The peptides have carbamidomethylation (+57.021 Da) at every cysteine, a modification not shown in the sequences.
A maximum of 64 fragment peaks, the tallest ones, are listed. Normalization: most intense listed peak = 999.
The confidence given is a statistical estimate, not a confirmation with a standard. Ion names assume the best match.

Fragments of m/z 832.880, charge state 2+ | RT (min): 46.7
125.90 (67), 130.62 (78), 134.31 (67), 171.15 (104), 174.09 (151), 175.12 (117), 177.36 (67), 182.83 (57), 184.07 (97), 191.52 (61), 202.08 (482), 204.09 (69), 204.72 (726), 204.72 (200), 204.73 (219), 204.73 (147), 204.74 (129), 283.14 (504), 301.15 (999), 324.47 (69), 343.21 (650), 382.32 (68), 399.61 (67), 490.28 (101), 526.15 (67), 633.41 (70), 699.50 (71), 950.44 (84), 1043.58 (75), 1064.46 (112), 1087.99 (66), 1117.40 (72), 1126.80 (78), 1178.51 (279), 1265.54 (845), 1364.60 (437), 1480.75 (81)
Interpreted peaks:
- 175.12: y1 +R
- 343.21: y3 +PA
- 490.28: y4 +F
- 1064.46: y9
- 1178.51: y10 +N
- 1265.54: y11 +S
- 1364.60: y12 +V
- 202.08: b2 +NS
- 301.15: b3 +V
- 184.07: b2-H2O
- 283.14: b3-H2O
- 174.09: a2
Best match: NSVVSNDDNTEFPAR - 99%
Formula: C68H105N21O28 | Backbone bonds with an ion: 8 of 14 | Order taken from the database: N1-S2, D7-E11, P13-A14

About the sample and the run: Peptides were generated by digestion with trypsin. Instrument of acquisition: Q Exactive.